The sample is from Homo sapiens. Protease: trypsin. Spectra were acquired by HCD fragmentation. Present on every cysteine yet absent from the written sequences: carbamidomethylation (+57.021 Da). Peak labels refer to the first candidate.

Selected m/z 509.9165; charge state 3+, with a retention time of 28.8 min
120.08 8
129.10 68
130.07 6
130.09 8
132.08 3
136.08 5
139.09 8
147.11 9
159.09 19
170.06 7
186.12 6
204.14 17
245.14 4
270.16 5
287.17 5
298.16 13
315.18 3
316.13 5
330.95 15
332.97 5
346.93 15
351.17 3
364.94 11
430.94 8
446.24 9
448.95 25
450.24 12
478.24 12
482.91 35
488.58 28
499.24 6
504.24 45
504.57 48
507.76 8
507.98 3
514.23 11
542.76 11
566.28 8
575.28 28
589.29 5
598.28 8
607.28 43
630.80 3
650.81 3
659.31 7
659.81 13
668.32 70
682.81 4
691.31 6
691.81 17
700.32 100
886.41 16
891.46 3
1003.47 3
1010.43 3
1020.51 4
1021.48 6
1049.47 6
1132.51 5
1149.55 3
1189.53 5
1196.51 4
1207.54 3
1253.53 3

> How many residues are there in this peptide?
12 residues in total.

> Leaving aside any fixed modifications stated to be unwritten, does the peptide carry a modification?
Yes, the peptide carries oxidation on M10.

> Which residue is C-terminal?
It is lysine (K).

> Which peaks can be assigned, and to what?
y1+ 147.11, y2+ 204.14, y3+ 351.17, y4+ 514.23, y8++ 478.24, y9++ 542.76, y10++ 607.28, y11++ 700.32, b2+ 315.18, b8++ 507.76, b9++ 589.29, b11++ 691.31, y1-H2O+ 129.10, y1-NH3+ 130.09, y2-H2O+ 186.12, y3-CH4SO+ 287.17, y4-CH4SO+ 450.24, y8-CH4SO++ 446.24, y10-CH4SO++ 575.28, y10-H2O++ 598.28, y11-CH4SO++ 668.32, y11-NH3++ 691.81, b2-NH3+ 298.16, b8-NH3++ 499.24, b11-NH3++ 682.81, parent-CH4SO+++ 488.58, parent-NH3+++ 504.24, internal WE 316.13, imm Y 136.08, imm W 159.09, parent-NH3+++ isotope 504.57

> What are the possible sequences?
* KWEEGRIDYM[Oxidation]GK (confident, 99%)

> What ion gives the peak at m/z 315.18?
m/z 315.18, ion b2+, the first 2 residues (KW), charge 1+.

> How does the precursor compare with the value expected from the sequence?
The m/z should be 509.9135 in theory, so the error is +5.8 ppm.

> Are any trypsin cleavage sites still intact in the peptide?
Yes: after K1 and R6 (2 in all).